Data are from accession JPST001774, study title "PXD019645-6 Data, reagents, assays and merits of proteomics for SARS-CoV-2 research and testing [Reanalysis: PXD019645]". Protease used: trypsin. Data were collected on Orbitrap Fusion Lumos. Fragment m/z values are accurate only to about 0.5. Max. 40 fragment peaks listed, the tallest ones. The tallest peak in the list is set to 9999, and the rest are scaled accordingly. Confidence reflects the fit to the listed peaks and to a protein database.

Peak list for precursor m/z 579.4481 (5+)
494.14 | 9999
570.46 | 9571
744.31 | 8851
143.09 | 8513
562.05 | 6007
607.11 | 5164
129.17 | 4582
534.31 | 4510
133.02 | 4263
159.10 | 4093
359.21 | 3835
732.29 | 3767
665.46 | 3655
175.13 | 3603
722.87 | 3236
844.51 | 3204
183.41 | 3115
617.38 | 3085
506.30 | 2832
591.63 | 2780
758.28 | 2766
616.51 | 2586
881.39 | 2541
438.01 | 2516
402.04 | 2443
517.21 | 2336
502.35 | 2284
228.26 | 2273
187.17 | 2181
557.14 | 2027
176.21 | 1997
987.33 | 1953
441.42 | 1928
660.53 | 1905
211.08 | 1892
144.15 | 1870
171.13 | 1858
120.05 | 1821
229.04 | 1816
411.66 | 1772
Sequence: EVVKSEDGSDC(cam)GDADFDWHHTFPSR
Estimated probability: 99%
Elemental formula: C123H173N35O45S | Precursor mass error: -0.1 ppm | Cleavages seen: 10 of 24 | Neutral mass: 2892.204 Da | Residues whose order the peaks leave open: E1-D13, F16-D17, P23-S24
Peak assignments:
* 120.05 = immonium F
* 159.10 = immonium W
* 175.13 = y1
* 211.08 = b2-H2O
* 359.21 = y3
* 441.42 = y7²⁺
* 506.30 = y4
* 534.31 = y8²⁺
* 607.11 = y5
* 665.46 = y10²⁺
* 722.87 = y11²⁺
* 744.31 = y6
* 758.28 = y12²⁺
* 844.51 = b8 or y14²⁺
* 881.39 = y7